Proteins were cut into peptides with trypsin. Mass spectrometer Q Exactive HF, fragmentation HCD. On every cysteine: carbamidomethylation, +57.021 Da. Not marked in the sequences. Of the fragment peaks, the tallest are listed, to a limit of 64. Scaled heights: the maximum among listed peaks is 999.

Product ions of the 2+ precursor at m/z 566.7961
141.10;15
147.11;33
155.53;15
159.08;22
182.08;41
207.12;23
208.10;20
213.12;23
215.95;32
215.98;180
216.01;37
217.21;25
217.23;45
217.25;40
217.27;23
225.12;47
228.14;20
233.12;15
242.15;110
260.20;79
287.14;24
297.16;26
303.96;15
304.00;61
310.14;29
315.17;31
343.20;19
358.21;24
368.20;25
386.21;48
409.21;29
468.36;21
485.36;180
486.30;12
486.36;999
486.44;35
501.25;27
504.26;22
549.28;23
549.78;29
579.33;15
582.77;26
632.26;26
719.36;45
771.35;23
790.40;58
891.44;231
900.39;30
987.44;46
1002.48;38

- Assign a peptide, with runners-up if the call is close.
  LQTANTEDIK (confidence 99%)

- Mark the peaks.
  y8 (891.44) | b2 (242.15) | y2 (260.20) | y7 (790.40) | b2-NH3 (225.12) | y6 (719.36) | y9-NH3 (1002.48) | y1 (147.11) | y9-H2O++ (501.25) | int TAN (287.14) | y4 (504.26) | b3 (343.20)

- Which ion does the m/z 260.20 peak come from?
  m/z 260.20 represents y2, namely the last 2 residues (IK), charge 1+.

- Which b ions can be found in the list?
  b2 and b3.

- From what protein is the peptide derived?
  Nucleobindin-1 (nucb1, A0A8M2BBG2), residues 65 to 74.

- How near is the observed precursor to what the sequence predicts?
  That is an error of +0.4 ppm, since the calculated m/z is 566.7959.